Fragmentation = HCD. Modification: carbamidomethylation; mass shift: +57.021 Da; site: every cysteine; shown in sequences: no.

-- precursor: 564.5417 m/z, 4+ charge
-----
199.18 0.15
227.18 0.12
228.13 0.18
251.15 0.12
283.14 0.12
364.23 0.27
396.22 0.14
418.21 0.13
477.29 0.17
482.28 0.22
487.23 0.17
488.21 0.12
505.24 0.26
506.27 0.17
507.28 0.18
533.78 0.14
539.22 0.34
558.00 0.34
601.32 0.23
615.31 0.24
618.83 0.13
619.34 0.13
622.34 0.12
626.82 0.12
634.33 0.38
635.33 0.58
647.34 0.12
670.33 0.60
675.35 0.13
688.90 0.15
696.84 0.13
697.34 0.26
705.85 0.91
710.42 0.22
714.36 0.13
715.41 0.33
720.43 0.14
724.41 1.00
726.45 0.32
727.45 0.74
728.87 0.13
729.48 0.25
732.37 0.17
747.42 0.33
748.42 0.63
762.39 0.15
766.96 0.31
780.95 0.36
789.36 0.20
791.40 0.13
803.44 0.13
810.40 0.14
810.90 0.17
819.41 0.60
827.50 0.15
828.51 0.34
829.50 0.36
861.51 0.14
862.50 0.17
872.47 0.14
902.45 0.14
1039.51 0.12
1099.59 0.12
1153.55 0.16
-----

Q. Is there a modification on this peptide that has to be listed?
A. None.

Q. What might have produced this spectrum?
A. VGFNSLGGLASVNHLHLHGYY
Confidence: very strong, 99%

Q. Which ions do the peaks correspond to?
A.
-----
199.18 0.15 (?)
227.18 0.12 (?)
228.13 0.18 (internal LGG)
251.15 0.12 (?)
283.14 0.12 (?)
364.23 0.27 (internal LHL)
396.22 0.14 (?)
418.21 0.13 (b4)
477.29 0.17 (?)
482.28 0.22 (?)
487.23 0.17 (b5-18)
488.21 0.12 (b5-17)
505.24 0.26 (b5)
506.27 0.17 (?)
507.28 0.18 (?)
533.78 0.14 (?)
539.22 0.34 (y4)
558.00 0.34 (?)
601.32 0.23 (?)
615.31 0.24 (?)
618.83 0.13 (?)
619.34 0.13 (?)
622.34 0.12 (?)
626.82 0.12 (y10^2)
634.33 0.38 (?)
635.33 0.58 (?)
647.34 0.12 (?)
670.33 0.60 (y11^2)
675.35 0.13 (b7)
688.90 0.15 (?)
696.84 0.13 (y12-18^2)
697.34 0.26 (y12-17^2)
705.85 0.91 (y12^2)
710.42 0.22 (?)
714.36 0.13 (b8-18)
715.41 0.33 (?)
720.43 0.14 (?)
724.41 1.00 (?)
726.45 0.32 (?)
727.45 0.74 (?)
728.87 0.13 (?)
729.48 0.25 (?)
732.37 0.17 (b8)
747.42 0.33 (?)
748.42 0.63 (?)
762.39 0.15 (y13^2)
766.96 0.31 (?)
780.95 0.36 (?)
789.36 0.20 (y6)
791.40 0.13 (?)
803.44 0.13 (?)
810.40 0.14 (y15-18^2)
810.90 0.17 (y15-17^2)
819.41 0.60 (y15^2)
827.50 0.15 (?)
828.51 0.34 (?)
829.50 0.36 (?)
861.51 0.14 (?)
862.50 0.17 (?)
872.47 0.14 (?)
902.45 0.14 (y7)
1039.51 0.12 (y8)
1099.59 0.12 (?)
1153.55 0.16 (y9)
-----
Likely interfering peptide: RYSVQLLTPANLLAK (3+), giving b4 at 506.27, b5 at 634.33, y7 at 726.45, b6 at 747.42, y8 at 827.50